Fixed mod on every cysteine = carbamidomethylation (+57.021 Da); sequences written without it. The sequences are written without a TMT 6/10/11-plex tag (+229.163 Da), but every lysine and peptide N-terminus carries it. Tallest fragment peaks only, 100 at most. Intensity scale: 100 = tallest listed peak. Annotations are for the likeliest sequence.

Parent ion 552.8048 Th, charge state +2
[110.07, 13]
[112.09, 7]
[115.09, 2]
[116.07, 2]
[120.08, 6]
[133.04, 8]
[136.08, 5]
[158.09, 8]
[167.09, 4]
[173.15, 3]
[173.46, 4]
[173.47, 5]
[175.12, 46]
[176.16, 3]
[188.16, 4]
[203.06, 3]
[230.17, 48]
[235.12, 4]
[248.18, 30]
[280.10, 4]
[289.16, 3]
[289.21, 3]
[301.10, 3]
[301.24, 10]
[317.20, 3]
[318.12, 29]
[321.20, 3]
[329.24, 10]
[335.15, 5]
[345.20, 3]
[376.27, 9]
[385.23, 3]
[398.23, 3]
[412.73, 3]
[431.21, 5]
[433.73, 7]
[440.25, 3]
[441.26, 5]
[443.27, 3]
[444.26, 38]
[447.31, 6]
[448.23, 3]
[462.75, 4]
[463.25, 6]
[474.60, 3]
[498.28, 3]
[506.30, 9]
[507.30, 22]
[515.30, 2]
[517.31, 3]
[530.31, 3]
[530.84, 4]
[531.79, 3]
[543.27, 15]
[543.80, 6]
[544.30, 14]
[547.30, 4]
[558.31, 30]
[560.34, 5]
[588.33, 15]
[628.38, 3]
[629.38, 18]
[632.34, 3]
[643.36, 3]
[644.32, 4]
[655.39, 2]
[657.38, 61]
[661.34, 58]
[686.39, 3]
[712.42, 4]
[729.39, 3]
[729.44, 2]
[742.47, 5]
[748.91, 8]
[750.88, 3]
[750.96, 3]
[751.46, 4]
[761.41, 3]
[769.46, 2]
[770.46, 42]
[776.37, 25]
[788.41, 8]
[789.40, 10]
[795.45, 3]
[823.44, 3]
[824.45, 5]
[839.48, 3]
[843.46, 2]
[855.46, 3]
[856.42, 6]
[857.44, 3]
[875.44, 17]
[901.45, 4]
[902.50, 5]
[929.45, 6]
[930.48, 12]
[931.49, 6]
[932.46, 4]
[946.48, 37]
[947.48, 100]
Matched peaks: 175.12 (y1 +R) | 335.15 (y2 +C) | 448.23 (y3 +I) | 547.30 (y4 +V) | 661.34 (y5 +N) | 776.37 (y6 +D) | 329.24 (b1 +V) | 444.26 (b2 +D) | 558.31 (b3 +N) | 657.38 (b4 +V) | 770.46 (b5 +I) | 158.09 (y1-NH3) | 318.12 (y2-NH3) | 431.21 (y3-NH3) | 644.32 (y5-NH3) | 301.24 (a1) | 530.31 (a3) | 629.38 (a4) | 742.47 (a5) | 543.80 (precursor-H2O(2+)) | 544.30 (precursor-NH3(2+)) | 112.09 (Imm-R-NH3) | 133.04 (Imm-C(cam)) | 230.17 (tag ion)
Proposed sequence: VDNVICR
Confidence in the match: confident, 99%
Next best: nothing close
Mods: only the fixed ones | Elemental formula: C43[13C]4H82N13[15N]O14S | Precursor mass error: -0.9 ppm | Intensity explained: 48% | Backbone bonds with an ion: 6 of 6 | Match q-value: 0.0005 | Organism: Chaetomium thermophilum | Order not fixed by the main ion series: none

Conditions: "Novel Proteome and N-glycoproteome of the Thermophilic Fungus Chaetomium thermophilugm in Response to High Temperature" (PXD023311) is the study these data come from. Derived from Thermochaetoides thermophila. Sample conditions: strain: CGMCC 3.17990; material: mycelium; medium: CCM medium; time: 3 days growth; temperature: 30, 50 and 55 °C mixed in one TMT set; fraction: 5. The protease here was trypsin. Recorded with HCD fragmentation (instrument: Q Exactive Plus).